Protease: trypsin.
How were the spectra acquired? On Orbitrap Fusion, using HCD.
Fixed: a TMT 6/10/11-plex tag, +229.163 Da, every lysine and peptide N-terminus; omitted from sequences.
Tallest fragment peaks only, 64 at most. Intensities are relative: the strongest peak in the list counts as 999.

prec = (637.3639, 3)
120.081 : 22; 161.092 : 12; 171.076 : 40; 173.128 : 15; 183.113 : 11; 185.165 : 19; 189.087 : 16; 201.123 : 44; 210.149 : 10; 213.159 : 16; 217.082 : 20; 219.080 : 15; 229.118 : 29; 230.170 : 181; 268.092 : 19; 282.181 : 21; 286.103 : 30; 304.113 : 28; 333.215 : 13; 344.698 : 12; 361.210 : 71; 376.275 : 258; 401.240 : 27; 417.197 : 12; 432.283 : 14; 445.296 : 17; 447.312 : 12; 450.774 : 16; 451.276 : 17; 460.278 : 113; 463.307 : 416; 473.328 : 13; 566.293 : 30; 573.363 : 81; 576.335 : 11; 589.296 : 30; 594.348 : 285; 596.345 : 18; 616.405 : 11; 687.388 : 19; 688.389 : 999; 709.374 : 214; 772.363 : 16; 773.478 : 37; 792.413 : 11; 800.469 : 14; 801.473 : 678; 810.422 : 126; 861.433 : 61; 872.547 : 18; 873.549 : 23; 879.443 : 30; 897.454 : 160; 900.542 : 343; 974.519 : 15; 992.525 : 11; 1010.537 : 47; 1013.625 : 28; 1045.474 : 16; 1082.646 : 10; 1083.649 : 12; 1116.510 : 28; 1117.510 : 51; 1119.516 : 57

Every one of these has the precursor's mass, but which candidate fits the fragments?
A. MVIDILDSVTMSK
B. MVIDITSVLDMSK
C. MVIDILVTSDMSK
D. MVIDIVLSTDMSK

D (MVIDIVLSTDMSK).

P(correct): 0.99
Matched peaks: 161.092 -> internal-ST-CO, 171.076 -> internal-ST-H2O, 173.128 -> internal-LS-CO, 183.113 -> internal-LS-H2O, 185.165 -> internal-VI-CO, 189.087 -> internal-ST, 201.123 -> internal-LS, 213.159 -> internal-VI, 217.082 -> internal-TD, 219.080 -> internal-MS, 229.118 -> internal-ID, 230.170 -> cleaved tag, 286.103 -> internal-STD-H2O, 304.113 -> internal-STD, 333.215 -> a1, 361.210 -> b1, 376.275 -> y1, 401.240 -> internal-VLST, 417.197 -> internal-LSTD, 432.283 -> a2, 445.296 -> y2-H2O, 460.278 -> b2, 463.307 -> y2, 573.363 -> b3, 576.335 -> y3-H2O, 594.348 -> y3, 688.389 -> b4, 709.374 -> y4, 773.478 -> a5, 792.413 -> y5-H2O, 801.473 -> b5, 810.422 -> y5, 872.547 -> a6, 879.443 -> y6-H2O, 897.454 -> y6, 900.542 -> b6, 992.525 -> y7-H2O, 1010.537 -> y7, 1013.625 -> b7, 1082.646 -> b8-H2O, 1083.649 -> b8-H2O isotope